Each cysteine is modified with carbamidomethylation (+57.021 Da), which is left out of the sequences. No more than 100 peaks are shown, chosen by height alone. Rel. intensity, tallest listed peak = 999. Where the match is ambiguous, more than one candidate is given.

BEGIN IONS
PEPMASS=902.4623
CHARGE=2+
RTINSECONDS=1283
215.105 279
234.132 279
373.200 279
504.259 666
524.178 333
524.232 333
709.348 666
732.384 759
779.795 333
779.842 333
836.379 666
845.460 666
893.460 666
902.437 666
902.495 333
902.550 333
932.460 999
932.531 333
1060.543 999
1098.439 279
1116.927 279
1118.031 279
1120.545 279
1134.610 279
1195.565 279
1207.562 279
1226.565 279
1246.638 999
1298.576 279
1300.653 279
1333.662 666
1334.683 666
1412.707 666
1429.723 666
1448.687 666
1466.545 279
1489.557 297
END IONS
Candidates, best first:
1. LATANSSVQSLVEGAGGSR (fairly confident, 90%)
Modified residues: none; Molecular formula: C73H126N24O29; Mass error: -1.2 ppm; Cleavages seen: 5 of 18; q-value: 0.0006
Ions assigned: y11 (1060.543), y13 (1246.638), y6 (504.259), y9 (845.460), precursor-H2O(2+) (893.460), y14 (1333.662), y15-H2O (1429.723), b13 (1300.653)

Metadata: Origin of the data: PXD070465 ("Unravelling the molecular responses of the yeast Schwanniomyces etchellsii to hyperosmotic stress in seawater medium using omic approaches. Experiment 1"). The sample: organism: Schwanniomyces etchellsii; strain: CECT 11406; material: yeast cells. Enzyme used for proteolysis: trypsin. The instrument was TripleTOF 6600+.